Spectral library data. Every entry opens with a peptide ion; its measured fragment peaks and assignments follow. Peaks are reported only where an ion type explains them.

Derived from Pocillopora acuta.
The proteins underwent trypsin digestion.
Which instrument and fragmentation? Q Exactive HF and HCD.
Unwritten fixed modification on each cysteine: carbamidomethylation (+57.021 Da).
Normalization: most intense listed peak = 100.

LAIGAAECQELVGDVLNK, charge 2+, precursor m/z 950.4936
133.043	20 <imm. C(cam)>;
147.113	42 <y1>;
157.133	22 <a2>;
185.128	48 <b2>;
200.103	17 <int. GAA>;
242.150	45 <int. AIG>;
244.129	16 <y2-NH3>;
261.155	50 <y2>;
313.187	51 <int. AIGA>;
374.241	29 <y3>;
473.309	30 <y4>;
645.359	100 <y6>;
744.430	43 <y7>;
857.523	25 <y8>;
986.553	24 <y9>;
1043.491	17 <b10>;
1097.574	17 <y10-NH3>;
1114.605	18 <y10>;
1274.637	47 <y11>;
1403.683	39 <y12>;
1474.728	36 <y13>;
1602.792	26 <y15>
Confidence: 99%

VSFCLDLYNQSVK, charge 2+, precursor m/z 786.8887
120.081	100 <imm. F>;
129.102	66 <y1-H2O>;
130.086	14 <y1-NH3>;
133.043	17 <imm. C(cam)>;
136.076	40 <imm. Y>;
147.113	24 <y1>;
159.113	10 <a2>;
187.108	16 <b2>;
316.167	14 <b3-H2O>;
333.215	9 <y3>;
395.139	9 <int. SFC>;
575.317	19 <y5>;
738.380	28 <y6>;
851.464	23 <y7>;
966.489	47 <y8>;
1079.574	34 <y9>;
1239.605	21 <y10>
Confidence: 99%